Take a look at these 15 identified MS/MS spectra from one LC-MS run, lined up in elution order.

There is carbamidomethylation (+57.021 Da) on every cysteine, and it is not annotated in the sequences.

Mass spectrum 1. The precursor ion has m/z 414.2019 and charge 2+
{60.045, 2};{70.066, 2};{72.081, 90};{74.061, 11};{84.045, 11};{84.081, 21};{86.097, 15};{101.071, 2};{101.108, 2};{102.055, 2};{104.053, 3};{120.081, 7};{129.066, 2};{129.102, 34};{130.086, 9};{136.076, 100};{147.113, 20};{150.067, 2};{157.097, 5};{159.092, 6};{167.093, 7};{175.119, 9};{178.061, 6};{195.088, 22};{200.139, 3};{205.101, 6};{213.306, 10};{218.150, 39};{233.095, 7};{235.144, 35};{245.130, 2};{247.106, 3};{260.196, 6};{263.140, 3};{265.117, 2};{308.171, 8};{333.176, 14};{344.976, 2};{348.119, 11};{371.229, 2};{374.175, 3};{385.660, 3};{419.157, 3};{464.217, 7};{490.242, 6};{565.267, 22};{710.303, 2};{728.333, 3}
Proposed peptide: VYTMDAK (secure, 99%)
Marked peaks: 147.113 -> y1 | 218.150 -> y2 | 333.176 -> y3 | 464.217 -> y4 | 565.267 -> y5 | 728.333 -> y6 | 263.140 -> b2 | 129.102 -> y1-H2O | 130.086 -> y1-NH3 | 200.139 -> y2-H2O | 245.130 -> b2-H2O | 235.144 -> a2 | 205.101 -> TM-CO internal | 233.095 -> TM internal | 247.106 -> YT-H2O internal | 265.117 -> YT internal | 419.157 -> TMDA internal | 72.081 -> imm(V) | 74.061 -> imm(T) | 84.081 -> imm(K-NH3) | 101.108 -> imm(K) | 104.053 -> imm(M) | 136.076 -> imm(Y)

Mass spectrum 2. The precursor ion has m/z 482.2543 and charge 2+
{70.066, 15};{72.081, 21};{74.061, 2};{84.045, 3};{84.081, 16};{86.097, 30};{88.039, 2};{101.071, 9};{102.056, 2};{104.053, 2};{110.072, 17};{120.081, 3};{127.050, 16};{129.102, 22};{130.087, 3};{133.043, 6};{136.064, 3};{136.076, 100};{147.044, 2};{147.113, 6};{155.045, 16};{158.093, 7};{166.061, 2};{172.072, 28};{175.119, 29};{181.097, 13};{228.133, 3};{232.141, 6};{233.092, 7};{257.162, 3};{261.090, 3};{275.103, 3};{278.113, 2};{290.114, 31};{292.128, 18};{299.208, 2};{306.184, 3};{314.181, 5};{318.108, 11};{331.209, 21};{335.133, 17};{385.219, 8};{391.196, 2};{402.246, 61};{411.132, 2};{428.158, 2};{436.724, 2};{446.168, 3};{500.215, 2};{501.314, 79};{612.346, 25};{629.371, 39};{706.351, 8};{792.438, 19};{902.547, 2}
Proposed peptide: GNYQVAGVR (secure, 99%)
Marked peaks: 175.119 -> y1 | 331.209 -> y3 | 402.246 -> y4 | 501.314 -> y5 | 629.371 -> y6 | 792.438 -> y7 | 172.072 -> b2 | 335.133 -> b3 | 158.093 -> y1-NH3 | 257.162 -> y2-NH3 | 314.181 -> y3-NH3 | 385.219 -> y4-NH3 | 612.346 -> y6-NH3 | 155.045 -> b2-NH3 | 318.108 -> b3-NH3 | 446.168 -> b4-NH3 | 228.133 -> QV internal | 278.113 -> NY internal | 292.128 -> YQ internal | 391.196 -> YQV internal | 72.081 -> imm(V) | 84.045 -> imm(Q-NH3) | 101.071 -> imm(Q) | 136.076 -> imm(Y)

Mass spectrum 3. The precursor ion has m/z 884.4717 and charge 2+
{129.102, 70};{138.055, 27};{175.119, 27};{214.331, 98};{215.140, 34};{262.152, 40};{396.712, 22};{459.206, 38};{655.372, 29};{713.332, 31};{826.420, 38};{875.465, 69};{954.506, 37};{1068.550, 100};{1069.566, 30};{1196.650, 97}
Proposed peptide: EITDLKNKLNAHESR (secure, 99%)
Marked peaks: 175.119 -> y1 | 262.152 -> y2 | 713.332 -> y6 | 826.420 -> y7 | 954.506 -> y8 | 1068.550 -> y9 | 1196.650 -> y10 | 655.372 -> y11^2+ | 459.206 -> b4 | 215.140 -> a2 | 875.465 -> p-H2O^2+

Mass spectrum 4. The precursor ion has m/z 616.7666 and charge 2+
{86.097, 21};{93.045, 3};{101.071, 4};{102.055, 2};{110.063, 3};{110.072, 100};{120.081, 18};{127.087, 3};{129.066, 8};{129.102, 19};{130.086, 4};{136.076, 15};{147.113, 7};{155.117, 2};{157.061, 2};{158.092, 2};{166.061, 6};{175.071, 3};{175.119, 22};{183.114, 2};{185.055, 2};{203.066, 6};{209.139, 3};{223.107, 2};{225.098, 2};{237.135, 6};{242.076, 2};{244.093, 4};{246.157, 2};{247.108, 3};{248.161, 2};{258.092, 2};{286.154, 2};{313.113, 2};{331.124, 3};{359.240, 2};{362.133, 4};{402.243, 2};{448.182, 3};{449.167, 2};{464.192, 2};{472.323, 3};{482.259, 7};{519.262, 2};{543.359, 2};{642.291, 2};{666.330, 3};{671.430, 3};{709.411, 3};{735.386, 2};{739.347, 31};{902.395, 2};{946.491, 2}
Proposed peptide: AGDSYPCSFTK (secure, 99%)
Marked peaks: 147.113 -> y1 | 248.161 -> y2 | 482.259 -> y4 | 642.291 -> y5 | 739.347 -> y6 | 902.395 -> y7 | 129.066 -> b2 | 244.093 -> b3 | 331.124 -> b4 | 129.102 -> y1-H2O | 130.086 -> y1-NH3 | 313.113 -> b4-H2O | 101.071 -> a2 | 120.081 -> imm(F) | 136.076 -> imm(Y)

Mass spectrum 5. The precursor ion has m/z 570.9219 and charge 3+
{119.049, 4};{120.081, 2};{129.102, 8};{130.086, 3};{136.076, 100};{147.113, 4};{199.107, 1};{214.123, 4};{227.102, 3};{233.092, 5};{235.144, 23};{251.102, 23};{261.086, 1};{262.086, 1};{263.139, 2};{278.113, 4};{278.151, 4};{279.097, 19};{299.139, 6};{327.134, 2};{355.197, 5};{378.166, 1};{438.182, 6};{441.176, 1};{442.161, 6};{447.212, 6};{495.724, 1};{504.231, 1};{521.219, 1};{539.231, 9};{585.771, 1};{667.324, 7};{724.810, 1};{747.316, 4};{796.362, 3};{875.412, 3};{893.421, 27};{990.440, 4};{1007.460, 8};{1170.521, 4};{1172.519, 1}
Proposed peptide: VYDYYNPEKTCMK (secure, 99%)
Marked peaks: 147.113 -> y1 | 278.151 -> y2 | 438.182 -> y3 | 539.231 -> y4 | 667.324 -> y5 | 796.362 -> y6 | 893.421 -> y7 | 447.212 -> y7^2+ | 1007.460 -> y8 | 504.231 -> y8^2+ | 1170.521 -> y9 | 585.771 -> y9^2+ | 724.810 -> y11^2+ | 263.139 -> b2 | 378.166 -> b3 | 1172.519 -> b9 | 129.102 -> y1-H2O | 130.086 -> y1-NH3 | 521.219 -> y4-H2O | 875.412 -> y7-H2O | 990.440 -> y8-NH3 | 495.724 -> y8-NH3^2+ | 235.144 -> a2 | 199.107 -> PE-CO internal | 227.102 -> PE internal | 251.102 -> YD-CO internal | 262.086 -> TC internal | 278.113 -> YN internal | 279.097 -> YD internal | 299.139 -> YY-CO internal | 327.134 -> YY internal | 355.197 -> PEK internal | 441.176 -> YYN internal | 442.161 -> YDY internal | 747.316 -> PEKTCM internal | 136.076 -> imm(Y)

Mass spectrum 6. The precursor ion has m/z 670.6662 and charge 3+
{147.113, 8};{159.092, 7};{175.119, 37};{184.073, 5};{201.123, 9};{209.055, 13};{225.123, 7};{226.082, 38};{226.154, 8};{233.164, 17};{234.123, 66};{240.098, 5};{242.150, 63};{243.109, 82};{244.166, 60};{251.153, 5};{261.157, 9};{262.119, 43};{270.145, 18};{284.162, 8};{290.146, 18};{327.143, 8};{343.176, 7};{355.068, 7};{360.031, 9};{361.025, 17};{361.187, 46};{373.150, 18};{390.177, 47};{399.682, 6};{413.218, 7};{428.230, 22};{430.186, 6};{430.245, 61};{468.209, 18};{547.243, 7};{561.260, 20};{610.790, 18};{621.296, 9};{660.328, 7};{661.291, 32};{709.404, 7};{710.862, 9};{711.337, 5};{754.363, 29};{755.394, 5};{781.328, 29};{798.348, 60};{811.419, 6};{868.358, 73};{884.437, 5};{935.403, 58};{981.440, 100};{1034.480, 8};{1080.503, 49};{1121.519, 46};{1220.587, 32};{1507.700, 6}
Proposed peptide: NQFISTVVSVHHNGAEDR (secure, 99%)
Marked peaks: 175.119 -> y1 | 290.146 -> y2 | 547.243 -> y5 | 661.291 -> y6 | 798.348 -> y7 | 399.682 -> y7^2+ | 935.403 -> y8 | 468.209 -> y8^2+ | 1034.480 -> y9 | 1121.519 -> y10 | 561.260 -> y10^2+ | 1220.587 -> y11 | 610.790 -> y11^2+ | 660.328 -> y12^2+ | 710.862 -> y13^2+ | 1507.700 -> y14 | 754.363 -> y14^2+ | 884.437 -> y16^2+ | 243.109 -> b2 | 390.177 -> b3 | 781.328 -> y7-NH3 | 226.082 -> b2-NH3 | 373.150 -> b3-NH3 | 201.123 -> IS internal
Further peaks fit a co-eluting peptide: NFVLSCSSQSGR, charge 2, m/z 671.31; its peaks: 262.119 -> b2 | 361.187 -> b3 | 621.296 -> y6 | 868.358 -> y8 | 981.440 -> y9

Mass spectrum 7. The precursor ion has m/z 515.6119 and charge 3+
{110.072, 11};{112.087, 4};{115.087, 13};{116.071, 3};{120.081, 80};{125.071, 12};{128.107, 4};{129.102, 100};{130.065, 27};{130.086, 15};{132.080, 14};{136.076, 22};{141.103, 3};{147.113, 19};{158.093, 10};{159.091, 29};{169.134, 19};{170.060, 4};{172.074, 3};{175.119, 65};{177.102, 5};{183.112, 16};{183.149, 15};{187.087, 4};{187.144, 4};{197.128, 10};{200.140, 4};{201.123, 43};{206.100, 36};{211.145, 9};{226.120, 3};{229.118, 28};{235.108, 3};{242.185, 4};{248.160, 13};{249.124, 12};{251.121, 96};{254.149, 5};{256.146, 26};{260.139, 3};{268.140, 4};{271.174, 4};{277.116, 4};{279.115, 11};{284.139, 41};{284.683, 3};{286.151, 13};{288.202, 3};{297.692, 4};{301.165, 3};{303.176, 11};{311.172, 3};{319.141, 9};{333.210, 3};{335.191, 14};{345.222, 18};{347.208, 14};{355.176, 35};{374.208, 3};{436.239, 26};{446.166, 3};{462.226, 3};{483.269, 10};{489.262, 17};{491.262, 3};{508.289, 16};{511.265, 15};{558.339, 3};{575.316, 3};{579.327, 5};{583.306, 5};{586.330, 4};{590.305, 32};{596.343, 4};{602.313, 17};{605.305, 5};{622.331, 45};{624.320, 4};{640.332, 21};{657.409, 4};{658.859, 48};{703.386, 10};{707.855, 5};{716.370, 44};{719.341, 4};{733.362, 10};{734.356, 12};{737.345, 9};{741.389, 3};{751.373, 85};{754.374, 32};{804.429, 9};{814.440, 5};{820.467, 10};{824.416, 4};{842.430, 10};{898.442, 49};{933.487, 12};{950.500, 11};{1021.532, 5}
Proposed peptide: LDINRETITWQR (secure, 99%)
Marked peaks: 175.119 -> y1 | 303.176 -> y2 | 489.262 -> y3 | 590.305 -> y4 | 703.386 -> y5 | 804.429 -> y6 | 933.487 -> y7 | 602.313 -> y9^2+ | 658.859 -> y10^2+ | 716.370 -> y11^2+ | 229.118 -> b2 | 741.389 -> b6 | 842.430 -> b7 | 158.093 -> y1-NH3 | 286.151 -> y2-NH3 | 707.855 -> y11-NH3^2+ | 824.416 -> b7-H2O | 201.123 -> a2 | 814.440 -> a7 | 112.087 -> imm(R-NH3) | 159.091 -> imm(W)

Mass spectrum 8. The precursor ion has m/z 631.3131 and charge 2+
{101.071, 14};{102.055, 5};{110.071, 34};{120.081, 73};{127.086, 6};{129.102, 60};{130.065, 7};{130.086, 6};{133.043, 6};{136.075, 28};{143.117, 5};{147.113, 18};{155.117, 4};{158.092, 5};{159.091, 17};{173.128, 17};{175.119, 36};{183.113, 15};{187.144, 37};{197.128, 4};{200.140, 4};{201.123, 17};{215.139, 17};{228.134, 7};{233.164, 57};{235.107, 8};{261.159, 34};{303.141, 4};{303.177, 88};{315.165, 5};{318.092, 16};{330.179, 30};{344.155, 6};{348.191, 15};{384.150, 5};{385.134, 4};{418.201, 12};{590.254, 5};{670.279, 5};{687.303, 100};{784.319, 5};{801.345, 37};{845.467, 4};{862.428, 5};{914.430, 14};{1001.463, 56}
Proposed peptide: IFSLNPGDDQR (secure, 99%)
Marked peaks: 175.119 -> y1 | 303.177 -> y2 | 418.201 -> y3 | 590.254 -> y5 | 687.303 -> y6 | 344.155 -> y6^2+ | 801.345 -> y7 | 914.430 -> y8 | 1001.463 -> y9 | 261.159 -> b2 | 348.191 -> b3 | 158.092 -> y1-NH3 | 670.279 -> y6-NH3 | 784.319 -> y7-NH3 | 330.179 -> b3-H2O | 233.164 -> a2 | 173.128 -> SL-CO internal | 183.113 -> SL-H2O internal | 200.140 -> LN-CO internal | 201.123 -> SL internal | 228.134 -> LN internal | 235.107 -> FS internal | 315.165 -> SLN internal | 384.150 -> NPGD internal | 385.134 -> PGDD internal | 101.071 -> imm(Q) | 120.081 -> imm(F)

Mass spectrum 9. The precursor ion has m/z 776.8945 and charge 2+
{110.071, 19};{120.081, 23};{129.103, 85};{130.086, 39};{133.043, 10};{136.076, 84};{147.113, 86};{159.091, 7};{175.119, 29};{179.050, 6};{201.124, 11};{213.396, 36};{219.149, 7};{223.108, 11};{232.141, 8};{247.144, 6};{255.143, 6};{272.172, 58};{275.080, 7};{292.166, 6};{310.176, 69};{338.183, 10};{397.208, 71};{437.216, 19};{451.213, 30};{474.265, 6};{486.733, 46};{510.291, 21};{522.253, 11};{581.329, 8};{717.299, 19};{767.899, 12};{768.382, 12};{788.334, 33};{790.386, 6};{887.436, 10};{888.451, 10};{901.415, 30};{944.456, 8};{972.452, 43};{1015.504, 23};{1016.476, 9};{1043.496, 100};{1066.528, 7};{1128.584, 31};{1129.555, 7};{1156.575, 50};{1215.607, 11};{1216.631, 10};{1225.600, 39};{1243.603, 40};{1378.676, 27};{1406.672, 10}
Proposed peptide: CAVRDDALAALSYK (secure, 99%)
Marked peaks: 147.113 -> y1 | 310.176 -> y2 | 397.208 -> y3 | 510.291 -> y4 | 581.329 -> y5 | 717.299 -> b6 | 788.334 -> b7 | 901.415 -> b8 | 451.213 -> b8^2+ | 972.452 -> b9 | 486.733 -> b9^2+ | 1043.496 -> b10 | 522.253 -> b10^2+ | 1156.575 -> b11 | 1243.603 -> b12 | 1406.672 -> b13 | 129.103 -> y1-H2O | 130.086 -> y1-NH3 | 292.166 -> y2-H2O | 1225.600 -> b12-H2O | 133.043 -> a1 | 944.456 -> a9 | 1015.504 -> a10 | 1128.584 -> a11 | 1215.607 -> a12 | 1378.676 -> a13 | 768.382 -> p-NH3^2+ | 201.124 -> LS internal | 136.076 -> imm(Y)

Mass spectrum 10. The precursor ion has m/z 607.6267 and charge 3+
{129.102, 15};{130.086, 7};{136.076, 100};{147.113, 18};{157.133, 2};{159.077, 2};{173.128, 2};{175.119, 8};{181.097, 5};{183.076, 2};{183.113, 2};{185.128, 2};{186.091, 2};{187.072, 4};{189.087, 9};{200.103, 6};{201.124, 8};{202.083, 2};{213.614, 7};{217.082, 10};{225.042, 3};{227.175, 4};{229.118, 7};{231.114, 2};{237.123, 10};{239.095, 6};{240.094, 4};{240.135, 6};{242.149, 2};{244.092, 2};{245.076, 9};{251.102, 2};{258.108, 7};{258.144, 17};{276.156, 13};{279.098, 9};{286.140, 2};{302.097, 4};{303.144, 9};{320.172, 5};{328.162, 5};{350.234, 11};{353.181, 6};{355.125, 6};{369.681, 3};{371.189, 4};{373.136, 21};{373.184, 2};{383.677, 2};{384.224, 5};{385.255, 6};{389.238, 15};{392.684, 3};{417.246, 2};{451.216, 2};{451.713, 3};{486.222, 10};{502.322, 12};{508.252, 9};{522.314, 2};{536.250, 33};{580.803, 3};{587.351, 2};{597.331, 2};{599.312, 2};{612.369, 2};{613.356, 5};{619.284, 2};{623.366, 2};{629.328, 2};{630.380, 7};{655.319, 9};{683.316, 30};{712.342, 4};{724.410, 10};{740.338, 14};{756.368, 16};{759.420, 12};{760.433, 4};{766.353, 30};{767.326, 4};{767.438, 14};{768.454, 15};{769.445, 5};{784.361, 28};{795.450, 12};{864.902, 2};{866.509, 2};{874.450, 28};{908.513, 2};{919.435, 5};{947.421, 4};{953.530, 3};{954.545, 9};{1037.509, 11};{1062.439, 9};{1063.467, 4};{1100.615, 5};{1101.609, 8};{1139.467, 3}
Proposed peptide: YRSEFTYDEQLLEK (secure, 99%)
Marked peaks: 147.113 -> y1 | 276.156 -> y2 | 389.238 -> y3 | 502.322 -> y4 | 630.380 -> y5 | 759.420 -> y6 | 874.450 -> y7 | 1037.509 -> y8 | 320.172 -> b2 | 536.250 -> b4 | 683.316 -> b5 | 784.361 -> b6 | 392.684 -> b6^2+ | 947.421 -> b7 | 1062.439 -> b8 | 129.102 -> y1-H2O | 130.086 -> y1-NH3 | 258.144 -> y2-H2O | 612.369 -> y5-H2O | 613.356 -> y5-NH3 | 303.144 -> b2-NH3 | 766.353 -> b6-H2O | 767.326 -> b6-NH3 | 383.677 -> b6-H2O^2+ | 508.252 -> a4 | 655.319 -> a5 | 756.368 -> a6 | 189.087 -> SE-CO internal | 217.082 -> SE internal | 227.175 -> LL internal | 242.149 -> QL internal | 245.076 -> DE internal | 251.102 -> YD-CO internal | 258.108 -> EQ internal | 279.098 -> YD internal | 353.181 -> EQL-H2O internal | 355.125 -> DEQ-H2O internal | 371.189 -> EQL internal | 373.136 -> DEQ internal | 373.184 -> RSE internal | 486.222 -> DEQL internal | 136.076 -> imm(Y)

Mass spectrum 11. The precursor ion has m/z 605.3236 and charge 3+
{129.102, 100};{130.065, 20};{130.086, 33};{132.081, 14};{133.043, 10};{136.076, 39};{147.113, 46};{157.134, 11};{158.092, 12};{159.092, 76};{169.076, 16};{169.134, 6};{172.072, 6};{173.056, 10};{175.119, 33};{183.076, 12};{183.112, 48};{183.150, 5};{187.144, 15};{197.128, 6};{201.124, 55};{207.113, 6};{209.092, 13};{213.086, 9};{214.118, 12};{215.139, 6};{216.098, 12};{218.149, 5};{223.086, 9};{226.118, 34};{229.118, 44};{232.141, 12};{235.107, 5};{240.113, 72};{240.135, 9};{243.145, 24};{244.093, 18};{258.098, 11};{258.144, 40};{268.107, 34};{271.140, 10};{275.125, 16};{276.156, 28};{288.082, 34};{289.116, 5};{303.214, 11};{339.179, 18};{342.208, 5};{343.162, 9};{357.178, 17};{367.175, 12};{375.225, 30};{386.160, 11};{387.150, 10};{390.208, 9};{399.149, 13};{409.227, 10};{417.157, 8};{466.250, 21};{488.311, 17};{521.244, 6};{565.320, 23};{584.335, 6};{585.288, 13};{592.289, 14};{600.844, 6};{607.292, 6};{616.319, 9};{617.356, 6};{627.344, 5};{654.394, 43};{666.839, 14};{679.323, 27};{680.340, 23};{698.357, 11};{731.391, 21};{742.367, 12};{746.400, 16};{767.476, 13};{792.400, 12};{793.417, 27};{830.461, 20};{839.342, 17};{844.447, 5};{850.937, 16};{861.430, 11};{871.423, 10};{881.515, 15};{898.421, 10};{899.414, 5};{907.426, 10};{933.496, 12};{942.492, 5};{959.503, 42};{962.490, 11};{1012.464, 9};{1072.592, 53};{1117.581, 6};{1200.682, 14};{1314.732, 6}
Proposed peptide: LDGDVNKLEVNELVEK (secure, 99%)
Marked peaks: 147.113 -> y1 | 276.156 -> y2 | 375.225 -> y3 | 488.311 -> y4 | 617.356 -> y5 | 731.391 -> y6 | 830.461 -> y7 | 959.503 -> y8 | 1072.592 -> y9 | 1200.682 -> y10 | 600.844 -> y10^2+ | 1314.732 -> y11 | 793.417 -> y14^2+ | 850.937 -> y15^2+ | 229.118 -> b2 | 742.367 -> b7 | 129.102 -> y1-H2O | 130.086 -> y1-NH3 | 201.124 -> a2 | 258.144 -> a3 | 288.082 -> DGD internal | 343.162 -> EVN internal | 357.178 -> NEL internal | 387.150 -> DGDV internal

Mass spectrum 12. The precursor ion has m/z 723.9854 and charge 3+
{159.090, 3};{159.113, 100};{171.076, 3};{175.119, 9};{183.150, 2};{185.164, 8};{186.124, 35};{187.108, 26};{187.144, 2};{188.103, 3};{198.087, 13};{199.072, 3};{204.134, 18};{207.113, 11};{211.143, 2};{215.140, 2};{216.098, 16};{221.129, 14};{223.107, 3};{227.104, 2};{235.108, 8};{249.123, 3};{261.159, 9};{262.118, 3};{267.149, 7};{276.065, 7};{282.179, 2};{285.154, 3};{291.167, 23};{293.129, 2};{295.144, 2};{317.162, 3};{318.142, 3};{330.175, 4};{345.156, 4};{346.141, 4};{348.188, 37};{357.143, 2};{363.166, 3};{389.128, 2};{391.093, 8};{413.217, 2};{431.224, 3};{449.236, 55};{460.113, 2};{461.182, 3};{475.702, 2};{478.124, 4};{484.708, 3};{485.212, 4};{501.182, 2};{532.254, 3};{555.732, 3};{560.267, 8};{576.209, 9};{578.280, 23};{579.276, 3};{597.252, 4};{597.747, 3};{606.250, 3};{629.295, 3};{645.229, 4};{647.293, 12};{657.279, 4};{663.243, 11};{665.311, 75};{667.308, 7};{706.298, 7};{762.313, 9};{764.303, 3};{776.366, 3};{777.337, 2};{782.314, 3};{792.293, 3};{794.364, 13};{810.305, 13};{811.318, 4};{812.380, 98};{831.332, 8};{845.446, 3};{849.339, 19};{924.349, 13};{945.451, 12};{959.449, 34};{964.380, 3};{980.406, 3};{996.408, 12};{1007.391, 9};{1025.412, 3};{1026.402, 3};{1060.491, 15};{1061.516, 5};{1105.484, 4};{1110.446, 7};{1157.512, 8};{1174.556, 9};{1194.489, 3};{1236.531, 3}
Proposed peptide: SVGKCDDSFNTFFSETGSGK (secure, 99%)
Marked peaks: 204.134 -> y2 | 291.167 -> y3 | 348.188 -> y4 | 449.236 -> y5 | 578.280 -> y6 | 665.311 -> y7 | 812.380 -> y8 | 959.449 -> y9 | 1060.491 -> y10 | 1174.556 -> y11 | 187.108 -> b2 | 532.254 -> b5 | 762.313 -> b7 | 849.339 -> b8 | 996.408 -> b9 | 1110.446 -> b10 | 555.732 -> b10^2+ | 606.250 -> b11^2+ | 186.124 -> y2-H2O | 330.175 -> y4-H2O | 431.224 -> y5-H2O | 560.267 -> y6-H2O | 794.364 -> y8-H2O | 1157.512 -> y11-NH3 | 831.332 -> b8-H2O | 1194.489 -> b11-NH3 | 597.252 -> b11-H2O^2+ | 597.747 -> b11-NH3^2+ | 159.113 -> a2 | 188.103 -> NT-CO internal | 198.087 -> NT-H2O internal | 207.113 -> SF-CO internal | 216.098 -> NT internal | 221.129 -> TF-CO internal | 235.108 -> SF internal | 249.123 -> TF internal | 262.118 -> FN internal | 267.149 -> FF-CO internal | 276.065 -> CD internal | 295.144 -> FF internal | 345.156 -> FNT-H2O internal | 363.166 -> FNT internal | 391.093 -> CDD internal | 461.182 -> GKCD internal | 478.124 -> CDDS internal

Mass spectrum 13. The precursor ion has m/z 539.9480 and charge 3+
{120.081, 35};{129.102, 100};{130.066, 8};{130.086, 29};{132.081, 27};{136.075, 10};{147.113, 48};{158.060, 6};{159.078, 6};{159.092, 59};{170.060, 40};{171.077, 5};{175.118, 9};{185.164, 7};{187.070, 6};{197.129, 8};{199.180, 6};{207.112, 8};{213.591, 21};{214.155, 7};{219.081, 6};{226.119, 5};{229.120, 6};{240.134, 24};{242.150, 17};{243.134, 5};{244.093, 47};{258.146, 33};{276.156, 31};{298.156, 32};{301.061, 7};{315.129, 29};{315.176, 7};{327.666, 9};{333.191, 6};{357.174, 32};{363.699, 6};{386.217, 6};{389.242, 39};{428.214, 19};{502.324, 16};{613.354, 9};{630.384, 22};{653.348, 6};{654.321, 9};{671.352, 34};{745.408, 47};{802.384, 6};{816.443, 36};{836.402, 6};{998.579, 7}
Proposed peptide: WKAGLDMADQIIEK (secure, 99%)
Marked peaks: 147.113 -> y1 | 276.156 -> y2 | 389.242 -> y3 | 502.324 -> y4 | 630.384 -> y5 | 745.408 -> y6 | 816.443 -> y7 | 315.176 -> b2 | 386.217 -> b3 | 671.352 -> b6 | 802.384 -> b7 | 129.102 -> y1-H2O | 130.086 -> y1-NH3 | 258.146 -> y2-H2O | 130.066 -> y2-NH3^2+ | 613.354 -> y5-NH3 | 298.156 -> b2-NH3 | 653.348 -> b6-H2O | 654.321 -> b6-NH3 | 327.666 -> b6-NH3^2+ | 428.214 -> b8-H2O^2+ | 159.078 -> AD-CO internal | 187.070 -> AD internal | 214.155 -> QI-CO internal | 229.120 -> LD internal | 242.150 -> QI internal | 243.134 -> IE internal | 244.093 -> DQ internal | 315.129 -> ADQ internal | 357.174 -> DQI internal | 159.092 -> imm(W)

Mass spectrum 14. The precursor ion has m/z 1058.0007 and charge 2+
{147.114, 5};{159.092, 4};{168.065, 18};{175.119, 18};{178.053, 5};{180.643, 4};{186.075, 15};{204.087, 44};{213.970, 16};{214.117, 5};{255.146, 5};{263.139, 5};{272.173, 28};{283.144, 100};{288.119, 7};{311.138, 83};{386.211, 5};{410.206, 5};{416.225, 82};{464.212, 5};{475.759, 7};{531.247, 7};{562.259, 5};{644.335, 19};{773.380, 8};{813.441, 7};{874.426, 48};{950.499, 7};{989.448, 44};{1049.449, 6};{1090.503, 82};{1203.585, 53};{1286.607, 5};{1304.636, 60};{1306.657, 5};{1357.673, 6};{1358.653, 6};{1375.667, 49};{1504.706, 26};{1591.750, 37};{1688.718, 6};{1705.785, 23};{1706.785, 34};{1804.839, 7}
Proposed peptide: FYVNSEATLTDTELDGSPR (secure, 99%)
Marked peaks: 175.119 -> y1 | 272.173 -> y2 | 416.225 -> y4 | 531.247 -> y5 | 644.335 -> y6 | 773.380 -> y7 | 874.426 -> y8 | 989.448 -> y9 | 1090.503 -> y10 | 1203.585 -> y11 | 1304.636 -> y12 | 1375.667 -> y13 | 1504.706 -> y14 | 1591.750 -> y15 | 1705.785 -> y16 | 1804.839 -> y17 | 311.138 -> b2 | 410.206 -> b3 | 255.146 -> y2-NH3 | 1286.607 -> y12-H2O | 1357.673 -> y13-H2O | 1358.653 -> y13-NH3 | 283.144 -> a2 | 214.117 -> VN internal | 263.139 -> YV internal | 288.119 -> SEA internal | 464.212 -> YVNS internal | 1706.785 -> y16 M+1

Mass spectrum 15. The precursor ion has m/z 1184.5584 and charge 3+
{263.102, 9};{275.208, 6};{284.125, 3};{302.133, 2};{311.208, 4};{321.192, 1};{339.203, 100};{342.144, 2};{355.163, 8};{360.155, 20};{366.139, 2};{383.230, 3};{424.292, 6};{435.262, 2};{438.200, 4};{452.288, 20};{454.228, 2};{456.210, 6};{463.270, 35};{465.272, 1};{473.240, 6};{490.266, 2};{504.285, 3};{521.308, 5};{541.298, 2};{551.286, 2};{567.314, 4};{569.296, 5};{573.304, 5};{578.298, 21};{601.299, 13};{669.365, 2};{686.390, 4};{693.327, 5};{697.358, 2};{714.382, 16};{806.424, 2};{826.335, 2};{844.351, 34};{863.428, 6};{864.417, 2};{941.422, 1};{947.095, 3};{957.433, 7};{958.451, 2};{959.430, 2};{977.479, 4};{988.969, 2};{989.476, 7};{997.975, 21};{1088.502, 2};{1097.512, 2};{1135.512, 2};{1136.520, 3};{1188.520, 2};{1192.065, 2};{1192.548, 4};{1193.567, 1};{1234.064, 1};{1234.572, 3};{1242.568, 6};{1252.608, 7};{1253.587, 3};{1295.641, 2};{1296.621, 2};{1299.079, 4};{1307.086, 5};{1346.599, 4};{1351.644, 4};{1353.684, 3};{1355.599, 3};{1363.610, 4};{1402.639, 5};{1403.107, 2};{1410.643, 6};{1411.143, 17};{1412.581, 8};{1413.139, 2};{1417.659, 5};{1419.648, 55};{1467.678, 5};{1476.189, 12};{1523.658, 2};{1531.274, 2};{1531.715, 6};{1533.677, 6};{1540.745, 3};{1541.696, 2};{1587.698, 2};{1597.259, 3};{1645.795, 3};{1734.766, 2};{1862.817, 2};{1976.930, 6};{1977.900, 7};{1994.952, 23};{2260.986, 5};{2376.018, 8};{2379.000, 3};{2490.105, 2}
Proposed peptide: DFPLQLPQETLCDPTCREVFQNGLDDGMKK (secure, 99%)
Marked peaks: 275.208 -> y2 | 463.270 -> y4 | 578.298 -> y5 | 693.327 -> y6 | 863.428 -> y8 | 977.479 -> y9 | 1252.608 -> y11 | 1994.952 -> y17 | 997.975 -> y17^2+ | 1135.512 -> y19^2+ | 1242.568 -> y21^2+ | 1307.086 -> y22^2+ | 1419.648 -> y24^2+ | 1476.189 -> y25^2+ | 263.102 -> b2 | 360.155 -> b3 | 473.240 -> b4 | 601.299 -> b5 | 714.382 -> b6 | 1088.502 -> y10-NH3 | 1976.930 -> y17-H2O | 1977.900 -> y17-NH3 | 988.969 -> y17-H2O^2+ | 1234.064 -> y21-NH3^2+ | 1410.643 -> y24-H2O^2+ | 1411.143 -> y24-NH3^2+ | 1467.678 -> y25-NH3^2+ | 1531.715 -> y26-NH3^2+ | 342.144 -> b3-H2O | 697.358 -> b6-NH3 | 573.304 -> a5 | 686.390 -> a6 | 339.203 -> PLQ internal | 355.163 -> PQE internal | 452.288 -> PLQL internal | 456.210 -> PQET internal | 569.296 -> PQETL internal | 1234.572 -> y21-NH3^2+ M+1

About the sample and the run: The sample was sourced from Dreissena polymorpha. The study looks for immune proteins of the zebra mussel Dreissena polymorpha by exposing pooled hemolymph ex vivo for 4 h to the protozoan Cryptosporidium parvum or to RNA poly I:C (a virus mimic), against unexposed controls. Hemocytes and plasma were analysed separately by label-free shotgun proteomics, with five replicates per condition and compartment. Digestion: trypsin. Acquired on Q Exactive HF.